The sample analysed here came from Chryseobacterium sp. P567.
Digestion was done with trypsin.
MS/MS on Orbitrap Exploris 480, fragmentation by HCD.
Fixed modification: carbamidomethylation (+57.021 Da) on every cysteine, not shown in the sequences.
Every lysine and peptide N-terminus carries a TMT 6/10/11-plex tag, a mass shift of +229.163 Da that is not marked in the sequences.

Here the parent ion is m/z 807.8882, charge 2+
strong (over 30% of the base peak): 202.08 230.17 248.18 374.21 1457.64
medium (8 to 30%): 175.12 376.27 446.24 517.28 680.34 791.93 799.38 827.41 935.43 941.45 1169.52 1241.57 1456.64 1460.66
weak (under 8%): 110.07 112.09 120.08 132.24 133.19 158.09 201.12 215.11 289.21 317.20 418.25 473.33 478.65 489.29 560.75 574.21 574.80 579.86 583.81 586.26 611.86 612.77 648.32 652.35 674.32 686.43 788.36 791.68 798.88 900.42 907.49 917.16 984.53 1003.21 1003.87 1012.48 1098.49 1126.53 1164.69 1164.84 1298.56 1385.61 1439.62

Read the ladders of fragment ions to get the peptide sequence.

Precursor: m/z 807.8882; charge: 2+; neutral mass: 1613.762 Da.

y ions in order from the C-terminus, measured from water plus a proton (19.018):
y1 175.12: +156.10 = R
y ion 374.21: +199.09 = a gap that fits A + Q (order open)
y ion 674.32: +300.11 = a gap that fits H + Y, or N + W (order open)
y ion 788.36: +114.04 = N
y ion 935.43: +147.07 = F
y ion 1098.49: +163.06 = Y
y ion 1169.52: +71.03 = A
y ion 1298.56: +129.04 = E
From the final y ion to the full peptide (MH+): 316.21 = S with the terminal +229.16

The b-ion series, read from the N-terminus, with a start of 1.007 (one proton):
b1 317.20: +316.19 = S with the terminal +229.16
b2 446.24: +129.04 = E
b3 517.28: +71.04 = A
b4 680.34: +163.06 = Y
b5 827.41: +147.07 = F
b6 941.45: +114.04 = N
b7 1012.48: +71.03 = A
b8 1126.53: +114.05 = N
b9 1241.57: +115.04 = D

Sequence with mass gaps: SEAYFNAND<gap 199.09>R.

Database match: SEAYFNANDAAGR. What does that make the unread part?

199.09 = AAG (calculated 199.096)
The whole peptide comes to 1613.764 Da, against 1613.762 measured.

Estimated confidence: 0.99
Marked peaks: {"imm(R-NH3)": 112.09, "imm(F)": 120.08, "y1-NH3+": 158.09, "y1+": 175.12, "y2-NH3+": 215.11, "tag ion": 230.17, "a1+": 289.21, "b1+": 317.20, "y4+": 374.21, "a2+": 418.25, "b2+": 446.24, "a3+": 489.29, "b3+": 517.28, "y6-NH3+": 586.26, "y7+": 674.32, "b4+": 680.34, "y8+": 788.36, "prec-H2O++": 798.88, "prec-NH3++": 799.38, "b5+": 827.41, "y9+": 935.43, "b6+": 941.45, "b7+": 1012.48, "y10+": 1098.49, "b8+": 1126.53, "y11+": 1169.52, "b9+": 1241.57, "y12+": 1298.56}